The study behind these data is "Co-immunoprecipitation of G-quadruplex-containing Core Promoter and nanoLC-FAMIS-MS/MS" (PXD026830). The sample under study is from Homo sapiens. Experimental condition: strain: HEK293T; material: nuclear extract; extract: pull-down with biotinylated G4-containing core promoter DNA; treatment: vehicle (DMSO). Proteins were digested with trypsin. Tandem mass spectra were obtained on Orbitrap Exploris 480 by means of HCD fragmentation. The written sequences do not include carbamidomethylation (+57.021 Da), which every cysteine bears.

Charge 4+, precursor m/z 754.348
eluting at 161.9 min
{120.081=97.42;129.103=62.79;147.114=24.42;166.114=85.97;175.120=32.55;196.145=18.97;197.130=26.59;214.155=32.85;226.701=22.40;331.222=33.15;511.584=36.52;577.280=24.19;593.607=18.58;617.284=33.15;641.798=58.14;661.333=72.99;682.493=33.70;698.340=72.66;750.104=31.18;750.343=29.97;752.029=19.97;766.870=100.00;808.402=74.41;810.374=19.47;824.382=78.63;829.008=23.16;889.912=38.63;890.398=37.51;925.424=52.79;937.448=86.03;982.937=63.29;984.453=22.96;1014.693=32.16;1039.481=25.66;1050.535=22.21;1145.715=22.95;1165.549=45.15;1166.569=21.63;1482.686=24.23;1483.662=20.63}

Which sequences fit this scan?
ERDLFFELDAMDHLESFIAECDRR [99%]

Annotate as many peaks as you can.
120.081 → imm. F
166.114 → y2^2+
175.120 → y1
331.222 → y2
511.584 → y12^3+
577.280 → y9^2+
593.607 → y14^3+
617.284 → y15^3+
641.798 → y10^2+
661.333 → b5
698.340 → y11^2+
750.104 → parent-17^4+
766.870 → y12^2+
808.402 → b6
824.382 → y13^2+
889.912 → y14^2+
925.424 → y15^2+
937.448 → b7
982.937 → y16^2+
1039.481 → y17^2+
1050.535 → b8
1165.549 → b9

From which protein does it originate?
Putative RNA-binding protein Luc7-like 1 (LUC7L, Q9NQ29), residues 77 to 100.